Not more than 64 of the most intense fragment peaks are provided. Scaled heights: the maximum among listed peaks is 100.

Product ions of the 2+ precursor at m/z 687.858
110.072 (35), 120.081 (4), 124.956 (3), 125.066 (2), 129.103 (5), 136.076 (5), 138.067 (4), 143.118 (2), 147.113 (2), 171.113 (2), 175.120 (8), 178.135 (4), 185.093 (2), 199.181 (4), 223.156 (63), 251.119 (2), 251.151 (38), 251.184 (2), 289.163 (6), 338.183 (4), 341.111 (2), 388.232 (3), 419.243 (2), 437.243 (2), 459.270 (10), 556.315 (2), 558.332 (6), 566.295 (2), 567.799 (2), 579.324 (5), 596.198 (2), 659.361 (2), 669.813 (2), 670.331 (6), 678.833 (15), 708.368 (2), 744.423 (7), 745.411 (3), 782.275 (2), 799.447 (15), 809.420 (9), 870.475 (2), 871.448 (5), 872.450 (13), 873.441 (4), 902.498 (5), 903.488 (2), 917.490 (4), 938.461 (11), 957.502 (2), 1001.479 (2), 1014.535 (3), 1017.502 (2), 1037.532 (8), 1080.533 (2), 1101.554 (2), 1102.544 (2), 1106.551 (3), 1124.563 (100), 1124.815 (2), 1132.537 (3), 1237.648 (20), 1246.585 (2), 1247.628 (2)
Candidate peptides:
* HISVETEFGTVR | 99%
Modified residues: none
Calculated monoisotopic mass: 1373.6939 Da
Intensity explained: 63%
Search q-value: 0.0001
Precursor neutral mass: 1373.701 Da
Peaks accounted for:
mz,ion
175.120,y1
579.324,y5
708.368,y6
809.420,y7
938.461,y8
1037.532,y9
1124.563,y10
1237.648,y11
251.151,b2
338.183,b3
566.295,b5
1106.551,y10-H2O
419.243,b4-H2O
223.156,a2
110.072,H immonium
120.081,F immonium

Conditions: Biological source: Desulfofundulus sp. TPOSR. Sample conditions: strain: TPOSR (DSM 110707); genome: GCF_011393055.1; material: cells; treatment: lactate (20 mM) as electron donor; time: mid-exponential phase. The protease here was trypsin. The fragmentation method was HCD, and the measurements were made on Orbitrap Exploris 480.